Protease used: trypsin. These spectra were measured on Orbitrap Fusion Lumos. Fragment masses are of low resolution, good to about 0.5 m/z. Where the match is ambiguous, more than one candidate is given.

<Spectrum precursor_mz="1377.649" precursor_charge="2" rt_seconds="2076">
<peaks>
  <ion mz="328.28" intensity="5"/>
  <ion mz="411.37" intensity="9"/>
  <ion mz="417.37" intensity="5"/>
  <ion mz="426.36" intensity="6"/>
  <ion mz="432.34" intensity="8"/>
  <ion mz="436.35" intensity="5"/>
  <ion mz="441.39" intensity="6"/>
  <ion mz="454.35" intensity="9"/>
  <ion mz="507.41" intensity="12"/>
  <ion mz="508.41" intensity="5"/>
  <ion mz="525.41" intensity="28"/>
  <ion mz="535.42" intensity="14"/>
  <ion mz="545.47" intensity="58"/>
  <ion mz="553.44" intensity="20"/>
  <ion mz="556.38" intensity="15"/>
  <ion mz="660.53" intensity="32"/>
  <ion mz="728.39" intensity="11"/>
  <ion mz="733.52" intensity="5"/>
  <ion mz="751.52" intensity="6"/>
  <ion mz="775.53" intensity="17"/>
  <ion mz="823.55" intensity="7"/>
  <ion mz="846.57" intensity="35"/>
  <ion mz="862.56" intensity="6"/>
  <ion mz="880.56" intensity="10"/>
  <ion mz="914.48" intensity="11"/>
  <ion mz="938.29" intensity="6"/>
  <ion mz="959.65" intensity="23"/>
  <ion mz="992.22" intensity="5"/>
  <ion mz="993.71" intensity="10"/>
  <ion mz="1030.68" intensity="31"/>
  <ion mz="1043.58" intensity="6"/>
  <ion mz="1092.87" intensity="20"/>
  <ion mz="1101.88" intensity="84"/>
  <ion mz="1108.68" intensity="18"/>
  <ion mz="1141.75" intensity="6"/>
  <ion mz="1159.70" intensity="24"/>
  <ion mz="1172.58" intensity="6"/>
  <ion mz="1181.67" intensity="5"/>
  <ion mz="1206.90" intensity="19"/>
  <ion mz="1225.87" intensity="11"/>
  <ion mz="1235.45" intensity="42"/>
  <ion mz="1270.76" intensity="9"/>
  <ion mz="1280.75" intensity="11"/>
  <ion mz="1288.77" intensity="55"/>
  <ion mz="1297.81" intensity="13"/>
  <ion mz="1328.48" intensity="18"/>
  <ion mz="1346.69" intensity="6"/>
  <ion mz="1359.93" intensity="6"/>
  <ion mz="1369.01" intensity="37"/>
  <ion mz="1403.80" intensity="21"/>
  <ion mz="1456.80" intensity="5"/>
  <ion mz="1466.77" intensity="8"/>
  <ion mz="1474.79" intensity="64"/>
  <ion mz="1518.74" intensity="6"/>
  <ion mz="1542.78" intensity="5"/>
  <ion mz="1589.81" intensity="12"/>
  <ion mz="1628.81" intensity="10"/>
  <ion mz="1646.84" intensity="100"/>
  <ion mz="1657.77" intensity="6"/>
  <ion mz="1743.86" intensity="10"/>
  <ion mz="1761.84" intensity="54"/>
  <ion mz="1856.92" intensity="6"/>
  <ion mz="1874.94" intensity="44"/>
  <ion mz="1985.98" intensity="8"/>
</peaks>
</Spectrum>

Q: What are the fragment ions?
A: 432.34: y_3 | 545.47: y_4 | 660.53: y_5 | 775.53: y_6 | 846.57: y_7 | 959.65: y_8 | 1030.68: y_9 | 1159.70: y_10 | 1288.77: y_11 | 1403.80: y_12 | 1474.79: y_13 | 1589.81: y_14 | 1646.84: y_15 | 1761.84: y_16 | 1874.94: y_17 | 938.29: y_17^2+ | 1101.88: y_20^2+ | 1206.90: y_22^2+ | 1235.45: y_23^2+ | 1328.48: y_25^2+ | 553.44: b_6 | 751.52: b_8 | 880.56: b_9 | 993.71: b_10 | 1108.68: b_11 | 1280.75: b_13 | 1466.77: b_15 | 1141.75: y_10-18 | 1270.76: y_11-18 | 1456.80: y_13-18 | 1628.81: y_15-18 | 1743.86: y_16-18 | 1856.92: y_17-18 | 1985.98: y_18-18 | 1092.87: y_20-18^2+ | 535.42: b_6-18 | 733.52: b_8-18 | 862.56: b_9-18 | 525.41: a_6 | 1369.01: p-18^2+

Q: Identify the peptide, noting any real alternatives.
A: VGEGPLPTELDGDADEEALADDIREK
Probability correct: 99%
Runners-up: none close